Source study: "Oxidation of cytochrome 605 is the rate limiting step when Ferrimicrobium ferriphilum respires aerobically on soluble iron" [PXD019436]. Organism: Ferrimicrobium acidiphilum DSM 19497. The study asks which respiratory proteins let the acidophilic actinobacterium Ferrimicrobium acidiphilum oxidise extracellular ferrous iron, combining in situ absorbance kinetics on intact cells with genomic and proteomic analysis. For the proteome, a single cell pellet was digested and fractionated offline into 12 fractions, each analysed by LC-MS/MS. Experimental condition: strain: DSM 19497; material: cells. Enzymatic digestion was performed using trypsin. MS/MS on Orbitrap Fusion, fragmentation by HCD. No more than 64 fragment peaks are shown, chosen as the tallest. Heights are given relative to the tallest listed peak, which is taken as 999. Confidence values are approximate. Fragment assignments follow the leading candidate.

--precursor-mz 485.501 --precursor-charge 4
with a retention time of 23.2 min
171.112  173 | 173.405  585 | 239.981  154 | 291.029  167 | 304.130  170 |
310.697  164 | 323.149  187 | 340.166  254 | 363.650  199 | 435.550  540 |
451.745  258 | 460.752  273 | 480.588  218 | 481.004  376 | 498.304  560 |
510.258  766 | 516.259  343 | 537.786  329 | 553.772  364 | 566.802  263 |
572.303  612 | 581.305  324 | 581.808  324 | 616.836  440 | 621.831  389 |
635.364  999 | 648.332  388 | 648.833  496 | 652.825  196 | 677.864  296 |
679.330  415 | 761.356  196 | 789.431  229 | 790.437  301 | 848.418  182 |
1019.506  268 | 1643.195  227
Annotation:
516.259 → y4
679.330 → y5
340.166 → y5²⁺
1019.506 → y9
510.258 → y9²⁺
553.772 → y10²⁺
652.825 → y12²⁺
435.550 → y12³⁺
498.304 → b4
635.364 → b5
460.752 → b8²⁺
537.786 → b10²⁺
581.305 → b11²⁺
761.356 → y6-NH3
451.745 → b8-H2O²⁺
572.303 → b11-H2O²⁺
621.831 → b12-H2O²⁺
481.004 → precursor-H2O⁴⁺
581.808 → b11²⁺ isotope
Proposed peptide: RDILHPTSPGSVYHMTK, very high
Modified residues: none
Calculated mass: 1937.9782 Da
Explained intensity: 62%
Backbone bonds with an ion: 8 of 16
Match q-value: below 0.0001
Observed mass: 1937.975 Da